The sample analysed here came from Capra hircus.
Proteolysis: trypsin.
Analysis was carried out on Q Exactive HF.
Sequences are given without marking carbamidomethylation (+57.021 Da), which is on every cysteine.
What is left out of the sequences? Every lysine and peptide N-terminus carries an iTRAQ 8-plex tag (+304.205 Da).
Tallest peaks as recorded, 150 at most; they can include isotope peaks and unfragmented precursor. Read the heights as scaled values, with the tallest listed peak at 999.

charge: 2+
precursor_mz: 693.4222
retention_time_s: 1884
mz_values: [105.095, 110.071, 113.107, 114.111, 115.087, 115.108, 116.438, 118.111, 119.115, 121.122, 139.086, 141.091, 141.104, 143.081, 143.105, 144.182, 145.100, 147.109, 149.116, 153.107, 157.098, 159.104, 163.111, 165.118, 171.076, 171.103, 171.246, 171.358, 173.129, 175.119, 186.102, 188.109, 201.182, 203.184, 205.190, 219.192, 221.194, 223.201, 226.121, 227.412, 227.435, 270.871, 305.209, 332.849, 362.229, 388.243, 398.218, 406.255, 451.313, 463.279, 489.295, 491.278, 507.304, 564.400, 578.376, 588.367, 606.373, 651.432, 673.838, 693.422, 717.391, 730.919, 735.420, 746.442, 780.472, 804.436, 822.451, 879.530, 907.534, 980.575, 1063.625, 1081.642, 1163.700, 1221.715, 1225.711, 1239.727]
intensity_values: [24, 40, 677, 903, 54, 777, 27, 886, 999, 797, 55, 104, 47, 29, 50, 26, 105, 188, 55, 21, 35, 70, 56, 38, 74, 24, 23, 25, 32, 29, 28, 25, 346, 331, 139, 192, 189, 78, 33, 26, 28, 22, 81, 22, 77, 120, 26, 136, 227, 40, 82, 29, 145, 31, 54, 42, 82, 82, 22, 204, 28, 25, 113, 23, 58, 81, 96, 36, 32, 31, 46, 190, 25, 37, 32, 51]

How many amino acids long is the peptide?
7 amino acid residues.

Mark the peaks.
y1 at 451.31, y2 at 564.40, y3 at 651.43, y4 at 780.47, y5 at 879.53, y6 at 980.58, b1 at 406.26, b2 at 507.30, b3 at 606.37, b4 at 735.42, b5 at 822.45, b2-18 at 489.30, b3-18 at 588.37, b4-18 at 717.39, b5-18 at 804.44, a3 at 578.38, precursor^2 at 693.42, whole tag at 305.21, reporter at 113.11, reporter at 114.11, reporter at 115.11, reporter at 118.11, reporter at 119.12, reporter at 121.12

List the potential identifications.
1. TTVESLK [near certain]

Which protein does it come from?
Remodeling and spacing factor 1 (RSF1, A0A452G0I3), residues 607 to 613; number of other genes with the same peptide: 7.

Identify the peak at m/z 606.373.
Assignment for m/z 606.373: b3, i.e. the first 3 residues (TTV), charge 1+.